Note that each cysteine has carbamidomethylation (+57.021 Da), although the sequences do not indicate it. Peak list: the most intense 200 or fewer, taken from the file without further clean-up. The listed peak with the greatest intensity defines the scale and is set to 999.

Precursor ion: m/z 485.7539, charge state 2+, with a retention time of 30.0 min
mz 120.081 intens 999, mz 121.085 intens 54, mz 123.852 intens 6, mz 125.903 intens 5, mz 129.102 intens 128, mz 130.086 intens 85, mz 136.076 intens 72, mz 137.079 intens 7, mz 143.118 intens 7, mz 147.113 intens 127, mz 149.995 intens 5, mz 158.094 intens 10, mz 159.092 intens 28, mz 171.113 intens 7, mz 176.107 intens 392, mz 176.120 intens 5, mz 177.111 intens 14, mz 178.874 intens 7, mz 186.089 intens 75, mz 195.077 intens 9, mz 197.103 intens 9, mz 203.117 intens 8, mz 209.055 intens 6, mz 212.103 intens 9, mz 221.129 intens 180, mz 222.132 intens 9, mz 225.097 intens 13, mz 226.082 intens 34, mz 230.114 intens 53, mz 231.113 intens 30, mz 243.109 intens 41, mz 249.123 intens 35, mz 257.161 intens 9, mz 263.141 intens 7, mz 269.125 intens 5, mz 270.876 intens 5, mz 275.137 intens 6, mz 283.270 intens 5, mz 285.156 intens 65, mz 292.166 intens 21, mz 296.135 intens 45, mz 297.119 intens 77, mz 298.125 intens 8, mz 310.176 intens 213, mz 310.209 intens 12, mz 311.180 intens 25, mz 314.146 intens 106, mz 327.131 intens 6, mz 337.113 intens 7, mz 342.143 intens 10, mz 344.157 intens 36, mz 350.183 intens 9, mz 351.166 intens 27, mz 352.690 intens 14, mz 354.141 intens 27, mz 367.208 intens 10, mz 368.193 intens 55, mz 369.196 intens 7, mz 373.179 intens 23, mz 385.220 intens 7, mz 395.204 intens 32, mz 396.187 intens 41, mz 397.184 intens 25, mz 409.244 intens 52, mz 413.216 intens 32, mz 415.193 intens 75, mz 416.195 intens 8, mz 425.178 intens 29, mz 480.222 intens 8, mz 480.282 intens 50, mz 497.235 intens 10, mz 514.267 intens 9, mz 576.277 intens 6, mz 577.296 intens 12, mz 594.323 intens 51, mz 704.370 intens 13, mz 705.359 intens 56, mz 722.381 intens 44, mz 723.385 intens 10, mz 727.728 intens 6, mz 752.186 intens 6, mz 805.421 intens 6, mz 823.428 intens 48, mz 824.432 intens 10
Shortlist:
- FTQNAVYK: 99%
Modifications: none
Theoretical neutral mass: 969.4920 Da
Intensity explained: 72%
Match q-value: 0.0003
Source protein: Conserved domain protein (TDE_1664, Q73M46)
Assigned peaks: 147.113: y1; 310.176: y2; 409.244: y3; 480.282: y4; 594.323: y5; 722.381: y6; 823.428: y7; 249.123: b2; 129.102: y1-H2O; 130.086: y1-NH3; 292.166: y2-H2O; 577.296: y5-NH3; 705.359: y6-NH3; 805.421: y7-H2O; 231.113: b2-H2O; 221.129: a2; 143.118: internal-AV-CO; 158.094: internal-NA-CO; 171.113: internal-AV; 186.089: internal-NA; 212.103: internal-TQ-H2O; 230.114: internal-TQ; 243.109: internal-QN; 263.141: internal-VY; 285.156: internal-NAV; 314.146: internal-QNA; 344.157: internal-TQN; 413.216: internal-QNAV; 415.193: internal-TQNA; 120.081: F immonium; 136.076: Y immonium; 121.085: F immonium isotope; 137.079: Y immonium isotope; 222.132: a2 isotope; 311.180: y2 isotope; 416.195: internal-TQNA isotope; 723.385: y6 isotope; 824.432: y7 isotope

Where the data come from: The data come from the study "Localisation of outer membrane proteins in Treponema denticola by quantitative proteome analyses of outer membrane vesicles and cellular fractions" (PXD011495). The sample was sourced from Treponema denticola ATCC 35405. Conditions of this sample: strain: ATCC 35405. Protease used: trypsin. How were the spectra acquired? On Q Exactive, using HCD.